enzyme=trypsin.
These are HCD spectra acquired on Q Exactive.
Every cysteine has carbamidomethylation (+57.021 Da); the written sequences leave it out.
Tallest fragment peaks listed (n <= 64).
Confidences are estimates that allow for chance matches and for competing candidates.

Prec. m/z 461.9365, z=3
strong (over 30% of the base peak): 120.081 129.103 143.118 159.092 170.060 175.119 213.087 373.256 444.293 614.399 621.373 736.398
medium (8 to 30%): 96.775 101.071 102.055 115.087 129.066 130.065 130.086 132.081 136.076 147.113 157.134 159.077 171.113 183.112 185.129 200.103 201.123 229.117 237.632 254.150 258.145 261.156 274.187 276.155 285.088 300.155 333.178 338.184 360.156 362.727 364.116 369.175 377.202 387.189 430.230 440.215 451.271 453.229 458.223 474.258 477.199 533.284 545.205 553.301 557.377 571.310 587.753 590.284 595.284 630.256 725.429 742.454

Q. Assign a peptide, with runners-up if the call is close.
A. LDALSAAQGLAVVR
Probability: 99%

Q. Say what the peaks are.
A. 101.071 is immonium Q | 175.119 is y1 | 201.123 is a2 | 229.117 is b2 | 274.187 is y2 | 300.155 is b3 | 373.256 is y3 | 387.189 is DALS internal | 444.293 is y4 | 553.301 is b6-H2O | 557.377 is y5 | 571.310 is b6 | 614.399 is y6 | 725.429 is y7-NH3 | 742.454 is y7